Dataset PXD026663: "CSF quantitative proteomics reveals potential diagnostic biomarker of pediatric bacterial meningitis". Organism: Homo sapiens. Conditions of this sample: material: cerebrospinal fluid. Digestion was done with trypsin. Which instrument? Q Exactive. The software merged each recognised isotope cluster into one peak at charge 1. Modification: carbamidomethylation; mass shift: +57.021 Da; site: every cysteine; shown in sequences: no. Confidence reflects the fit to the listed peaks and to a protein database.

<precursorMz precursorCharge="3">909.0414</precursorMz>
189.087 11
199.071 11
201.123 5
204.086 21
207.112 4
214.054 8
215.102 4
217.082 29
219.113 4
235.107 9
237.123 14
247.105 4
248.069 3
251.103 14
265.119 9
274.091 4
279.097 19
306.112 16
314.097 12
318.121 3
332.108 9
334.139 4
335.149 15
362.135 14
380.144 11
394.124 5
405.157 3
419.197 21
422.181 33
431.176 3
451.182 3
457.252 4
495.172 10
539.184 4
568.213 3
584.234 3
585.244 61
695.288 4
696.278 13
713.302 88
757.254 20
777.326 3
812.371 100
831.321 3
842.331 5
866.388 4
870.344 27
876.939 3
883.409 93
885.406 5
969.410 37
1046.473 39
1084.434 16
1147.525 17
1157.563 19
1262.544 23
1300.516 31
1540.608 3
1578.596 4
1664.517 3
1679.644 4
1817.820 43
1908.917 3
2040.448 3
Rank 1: GNDDHW(diox)IVDTDYDTYAVQYSCR
Confidence in the match: 90%
Elemental formula: C116H161N31O44S
Precursor error: -0.4 ppm
Intensity explained: 83%
Backbone bonds with an ion: 15 of 21
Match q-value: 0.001
Source protein: Retinol-binding protein 4 (RBP4, P02753)
Residues: 118-139
Species: Homo sapiens
Measured neutral mass: 2724.102 Da
Stretches of unproven order: G1-H5, T10-D11, C21-R22
Fragment assignments:
189.087 int(DT-CO)
199.071 int(DT-H2O)
207.112 int(YA-CO)
215.102 int(VD)
217.082 int(DT)
235.107 int(YA)
237.123 int(TY-CO)
247.105 int(TY-H2O)
248.069 int(SC)
251.103 int(YS)
265.119 int(TY)
279.097 int(DY)
314.097 int(DTD-H2O)
318.121 y2-NH3
332.108 int(DTD)
335.149 y2
362.135 int(TDY-H2O)
380.144 int(TDY)
394.124 int(DYD)
405.157 y3-NH3
422.181 y3
431.176 int(VDTD)
451.182 int(DTYA)
495.172 int(DTDY)
539.184 b5
568.213 y4-NH3
584.234 b10-H2O^2
585.244 y4
695.288 y5-H2O
696.278 y5-NH3
713.302 y5
757.254 b6
812.371 y6
831.321 b14-H2O^2
866.388 y7-NH3
870.344 b7
883.409 y7
969.410 b8
1046.473 y8
1084.434 b9
1147.525 y9
1262.544 y10
1300.516 b11
1578.596 b13
1679.644 b14